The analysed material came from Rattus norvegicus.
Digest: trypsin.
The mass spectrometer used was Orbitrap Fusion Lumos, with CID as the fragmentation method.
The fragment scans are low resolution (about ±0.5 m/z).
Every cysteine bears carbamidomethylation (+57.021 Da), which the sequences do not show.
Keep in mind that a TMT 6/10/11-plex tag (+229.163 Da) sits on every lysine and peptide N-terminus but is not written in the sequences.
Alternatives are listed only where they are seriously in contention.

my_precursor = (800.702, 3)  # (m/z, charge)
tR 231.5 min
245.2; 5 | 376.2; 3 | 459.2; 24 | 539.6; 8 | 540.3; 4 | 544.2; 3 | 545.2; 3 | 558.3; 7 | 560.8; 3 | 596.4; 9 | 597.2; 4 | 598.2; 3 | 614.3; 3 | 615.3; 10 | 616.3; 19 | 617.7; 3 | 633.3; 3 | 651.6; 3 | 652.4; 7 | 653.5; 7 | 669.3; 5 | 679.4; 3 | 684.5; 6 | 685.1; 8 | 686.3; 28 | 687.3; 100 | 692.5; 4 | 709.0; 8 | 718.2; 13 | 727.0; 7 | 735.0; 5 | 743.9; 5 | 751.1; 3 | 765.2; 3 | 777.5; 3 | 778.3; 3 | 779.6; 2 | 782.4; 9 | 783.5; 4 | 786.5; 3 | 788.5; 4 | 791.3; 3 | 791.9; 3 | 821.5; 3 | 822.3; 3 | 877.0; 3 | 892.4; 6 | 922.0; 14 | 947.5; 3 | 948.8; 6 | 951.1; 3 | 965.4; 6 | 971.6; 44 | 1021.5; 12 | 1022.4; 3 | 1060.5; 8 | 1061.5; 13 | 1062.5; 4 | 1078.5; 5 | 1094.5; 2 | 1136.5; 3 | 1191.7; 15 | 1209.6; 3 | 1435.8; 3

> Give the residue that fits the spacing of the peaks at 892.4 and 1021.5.
The spacing comes out at 129.1. That corresponds to glutamate (E), residue mass 129.0.

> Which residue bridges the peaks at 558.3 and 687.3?
The residue mass of glutamate (E) is 129.0, which matches the gap of 129.0.

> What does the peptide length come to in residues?
The peptide is 19 residues long.

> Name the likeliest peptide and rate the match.
VTFDEAEGLDEYDEVPM(+15.99)PV
P(correct): 99%

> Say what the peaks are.
y_4	459.2
y_5-H2O	540.3
y_5	558.3
b_9^2	596.4
y_6-H2O	669.3
y_6	687.3
b_4	692.5
b_11^2	718.2
b_5	821.5
b_6	892.4
b_14^2	922.0
y_8-H2O	947.5
y_8	965.4
b_15^2	971.6
b_7	1021.5
b_7 isotope	1022.4
b_8-H2O	1060.5
b_8-NH3	1061.5
b_8-NH3 isotope	1062.5
b_8	1078.5
y_9	1094.5
b_9	1191.7
y_10	1209.6
b_11	1435.8

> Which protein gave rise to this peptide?
Band 3 anion transport protein (Slc4a1, P23562), residues 909 to 927; it is shared, with other genes numbering 1.